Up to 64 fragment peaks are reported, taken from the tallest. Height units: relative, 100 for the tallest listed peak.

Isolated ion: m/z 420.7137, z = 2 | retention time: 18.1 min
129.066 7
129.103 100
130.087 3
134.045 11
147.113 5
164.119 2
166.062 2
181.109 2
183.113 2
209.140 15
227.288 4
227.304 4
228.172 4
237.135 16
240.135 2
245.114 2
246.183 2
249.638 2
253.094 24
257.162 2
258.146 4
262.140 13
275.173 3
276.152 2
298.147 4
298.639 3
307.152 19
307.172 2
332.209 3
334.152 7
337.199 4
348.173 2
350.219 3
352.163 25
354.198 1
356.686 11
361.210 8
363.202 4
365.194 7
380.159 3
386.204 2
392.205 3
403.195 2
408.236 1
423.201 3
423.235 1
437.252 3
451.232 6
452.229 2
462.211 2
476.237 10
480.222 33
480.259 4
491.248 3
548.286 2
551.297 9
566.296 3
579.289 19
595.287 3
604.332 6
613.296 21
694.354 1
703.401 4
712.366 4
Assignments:
ion	m/z
y1+ +D	134.045
y2+ +K	262.140
y3+ +V	361.210
y4+ +D	476.237
y5+ +H	613.296
y5++	307.152
y6+ +V	712.366
y6++	356.686
y7++ +A	392.205
b2+ +GA	129.066
b4+ +VH	365.194
b5+ +D	480.222
b6+ +V	579.289
b7++ +K	354.198
y2-NH3+	245.114
y5-H2O+	595.287
y5-H2O++	298.147
y5-NH3++	298.639
y6-H2O+	694.354
y6-NH3++	348.173
b5-H2O+	462.211
a4+	337.199
a5+	452.229
a6+	551.297
internal VHD	352.163
internal AVHD	423.201
internal VHDV	451.232
internal HDVK	480.259
Candidate: GAVHDVKD (0.99)
Modified residues: none; Formula: C35H57N11O13; Monoisotopic mass: 839.4137 Da; Error: -1.1 ppm; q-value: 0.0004; Protein: Dermcidin (DCD, P81605); Position in protein: 97-104; Order taken from the database: none

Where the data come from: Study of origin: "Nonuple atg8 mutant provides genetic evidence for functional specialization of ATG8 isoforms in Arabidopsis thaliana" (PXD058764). The sample was taken from Arabidopsis thaliana. Seedlings in ½ MS or nitrogen-free ½ MS overnight, 50 µM biotin 1 h; streptavidin pull-down, on-bead trypsin digestion; nanoLC C18 120 min gradient, Orbitrap Exploris 480 DDA with FAIMS (CV −45/−60/−75 V). Digestion of the proteins employed trypsin. These are HCD spectra acquired on Orbitrap Exploris 480.